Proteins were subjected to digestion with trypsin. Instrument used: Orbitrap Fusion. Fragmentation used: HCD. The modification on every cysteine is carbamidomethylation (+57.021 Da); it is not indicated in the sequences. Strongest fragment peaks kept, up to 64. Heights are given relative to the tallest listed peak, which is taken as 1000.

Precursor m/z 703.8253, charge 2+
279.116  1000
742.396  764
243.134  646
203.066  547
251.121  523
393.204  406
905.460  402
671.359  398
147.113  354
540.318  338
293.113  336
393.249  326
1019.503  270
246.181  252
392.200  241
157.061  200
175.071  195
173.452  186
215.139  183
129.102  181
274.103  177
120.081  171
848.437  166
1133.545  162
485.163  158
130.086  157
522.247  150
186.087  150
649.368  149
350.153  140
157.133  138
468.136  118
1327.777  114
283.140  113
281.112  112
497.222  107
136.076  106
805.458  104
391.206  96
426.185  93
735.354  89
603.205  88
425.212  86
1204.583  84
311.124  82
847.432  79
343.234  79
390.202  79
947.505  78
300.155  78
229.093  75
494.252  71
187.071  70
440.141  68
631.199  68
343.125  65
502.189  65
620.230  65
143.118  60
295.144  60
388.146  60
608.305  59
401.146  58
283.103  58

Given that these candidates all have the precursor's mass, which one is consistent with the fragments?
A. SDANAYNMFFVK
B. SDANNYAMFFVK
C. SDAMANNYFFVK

B, which is SDANNYAMFFVK.

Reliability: 99%
Annotated peaks:
| m/z | ion |
|---|---|
| 120.081 | imm F |
| 129.102 | y1-H2O+ |
| 130.086 | y1-NH3+ |
| 136.076 | imm Y |
| 147.113 | y1+ |
| 175.071 | a2+ |
| 186.087 | internal-AN |
| 187.071 | internal-DA |
| 203.066 | b2+ |
| 229.093 | internal-NN |
| 246.181 | y2+ |
| 251.121 | internal-MF-CO |
| 274.103 | b3+ |
| 279.116 | internal-MF |
| 295.144 | internal-FF |
| 350.153 | internal-AMF |
| 388.146 | b4+ |
| 393.249 | y3+ |
| 426.185 | internal-MFF |
| 485.163 | b5-NH3+ |
| 497.222 | internal-AMFF |
| 502.189 | b5+ |
| 540.318 | y4+ |
| 671.359 | y5+ |
| 742.396 | y6+ |
| 905.460 | y7+ |
| 1019.503 | y8+ |
| 1133.545 | y9+ |
| 1204.583 | y10+ |